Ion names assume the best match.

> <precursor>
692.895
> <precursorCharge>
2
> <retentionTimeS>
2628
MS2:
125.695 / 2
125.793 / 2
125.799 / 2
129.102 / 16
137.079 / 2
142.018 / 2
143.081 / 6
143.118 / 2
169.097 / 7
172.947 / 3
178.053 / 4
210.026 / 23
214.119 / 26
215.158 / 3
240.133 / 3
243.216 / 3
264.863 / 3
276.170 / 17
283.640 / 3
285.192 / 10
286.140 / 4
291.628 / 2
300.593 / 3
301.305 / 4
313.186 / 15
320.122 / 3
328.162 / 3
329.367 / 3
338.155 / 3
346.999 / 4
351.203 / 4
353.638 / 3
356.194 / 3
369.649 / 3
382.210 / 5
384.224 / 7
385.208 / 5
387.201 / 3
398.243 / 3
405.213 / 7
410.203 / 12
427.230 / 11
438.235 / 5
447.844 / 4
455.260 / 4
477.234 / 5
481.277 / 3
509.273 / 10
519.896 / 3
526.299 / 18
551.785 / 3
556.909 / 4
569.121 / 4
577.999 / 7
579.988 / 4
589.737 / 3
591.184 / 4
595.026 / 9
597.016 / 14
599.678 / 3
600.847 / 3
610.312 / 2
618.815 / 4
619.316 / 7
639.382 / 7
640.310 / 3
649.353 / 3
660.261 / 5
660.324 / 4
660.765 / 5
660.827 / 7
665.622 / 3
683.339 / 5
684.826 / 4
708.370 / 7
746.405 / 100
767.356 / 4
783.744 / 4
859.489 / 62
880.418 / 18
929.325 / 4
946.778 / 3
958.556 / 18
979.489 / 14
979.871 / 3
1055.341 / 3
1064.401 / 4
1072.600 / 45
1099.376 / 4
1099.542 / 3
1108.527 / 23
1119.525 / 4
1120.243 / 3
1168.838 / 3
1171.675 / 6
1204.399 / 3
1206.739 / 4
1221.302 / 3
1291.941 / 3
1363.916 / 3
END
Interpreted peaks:
129.10	y1-H2O
143.08	b2
214.12	b3
285.19	a4
313.19	b4
356.19	internal-AAVN
384.22	internal-AVNV
410.20	b5-NH3
427.23	b5
509.27	b6-NH3
526.30	b6
639.38	b7
649.35	y7
746.41	y8
859.49	y9
958.56	y10
1072.60	y11
1171.68	y12
Best candidate: AAAVNVIPTTTGAAK
Est. probability: 0.99
Also possible: none found
Bond coverage: 7 of 14
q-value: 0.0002
Protein: Glyceraldehyde-3-phosphate dehydrogenase, typeI (gap, A0A916NUN6)
Organism: Dehalococcoides mccartyi
Observed mass: 1383.775 Da

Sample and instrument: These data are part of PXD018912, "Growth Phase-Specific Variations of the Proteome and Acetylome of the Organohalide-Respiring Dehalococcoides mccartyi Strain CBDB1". Sample origin: Dehalococcoides mccartyi CBDB1. The study examines how the proteome and the lysine acetylome of the organohalide-respiring bacterium Dehalococcoides mccartyi strain CBDB1 change across growth phases when it grows on 1,2,3-trichlorobenzene. Triplicate cultures were harvested in exponential and stationary phase. A second experiment also covered the inoculum and a control culture without electron acceptor, alongside transcript quantification of reductive dehalogenase genes. The sample: strain: CBDB1; material: cells; medium: carbonate-buffered synthetic medium with acetate, hydrogen and 1,2,3-trichlorobenzene. Digestion: trypsin.